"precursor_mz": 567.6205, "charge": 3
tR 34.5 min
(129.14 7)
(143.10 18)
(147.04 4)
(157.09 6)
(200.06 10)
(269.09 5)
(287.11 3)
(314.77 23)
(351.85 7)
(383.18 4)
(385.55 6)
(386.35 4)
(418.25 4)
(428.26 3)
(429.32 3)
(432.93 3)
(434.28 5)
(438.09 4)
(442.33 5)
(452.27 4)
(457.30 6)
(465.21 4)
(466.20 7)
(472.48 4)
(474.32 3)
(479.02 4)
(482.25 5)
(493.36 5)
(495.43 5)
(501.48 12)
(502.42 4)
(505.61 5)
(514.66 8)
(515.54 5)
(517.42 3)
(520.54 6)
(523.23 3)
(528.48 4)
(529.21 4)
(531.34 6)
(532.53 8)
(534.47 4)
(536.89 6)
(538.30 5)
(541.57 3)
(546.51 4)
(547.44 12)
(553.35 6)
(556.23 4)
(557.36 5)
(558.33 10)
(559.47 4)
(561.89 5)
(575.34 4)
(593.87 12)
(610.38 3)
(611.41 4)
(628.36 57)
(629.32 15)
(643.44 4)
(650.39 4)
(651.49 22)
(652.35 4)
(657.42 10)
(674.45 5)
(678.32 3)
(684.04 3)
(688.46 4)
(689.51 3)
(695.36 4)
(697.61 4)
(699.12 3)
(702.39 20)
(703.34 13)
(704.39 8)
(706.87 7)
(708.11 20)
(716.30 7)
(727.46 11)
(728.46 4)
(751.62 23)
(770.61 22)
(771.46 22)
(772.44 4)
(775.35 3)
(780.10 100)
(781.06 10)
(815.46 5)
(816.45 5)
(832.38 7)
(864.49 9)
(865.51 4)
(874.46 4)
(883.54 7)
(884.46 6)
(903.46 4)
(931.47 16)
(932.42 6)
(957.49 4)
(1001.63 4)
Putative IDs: {"[Carbamyl]-VGSLDNAHHVPGGGNVK": 0.85}
Modifications: carbamylation on the N-terminus | Molecular formula: C71H113N25O24 | Monoisotopic mass: 1699.8390 Da | Cleavages seen: 12 of 16 | Source protein: Microtubule-associated protein 2 (Map2, P20357) | Protein positions: 1741-1757 | Organism: Mus musculus
Fragment annotation: 780.10 = y16^2+, 628.36 = y7, 314.77 = y7^2+, 751.62 = y15^2+, 651.49 = y13^2+, 708.11 = y14^2+, 143.10 = b1, 501.48 = y10^2+, 593.87 = y12^2+, 727.46 = y8, 200.06 = b2, 864.49 = y9, 129.14 = y1-H2O, 531.34 = y6, 1001.63 = y10, 865.51 = y9 13C, 147.04 = y1, 610.38 = y7-H2O, 474.32 = y5, 287.11 = b3

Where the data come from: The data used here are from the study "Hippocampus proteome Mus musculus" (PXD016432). Derived from Mus musculus. Digestion of the proteins employed trypsin. Note that the data were acquired on Orbitrap Fusion ETD with HCD fragmentation. Fragments were measured at unit resolution, so match them within 0.5 m/z.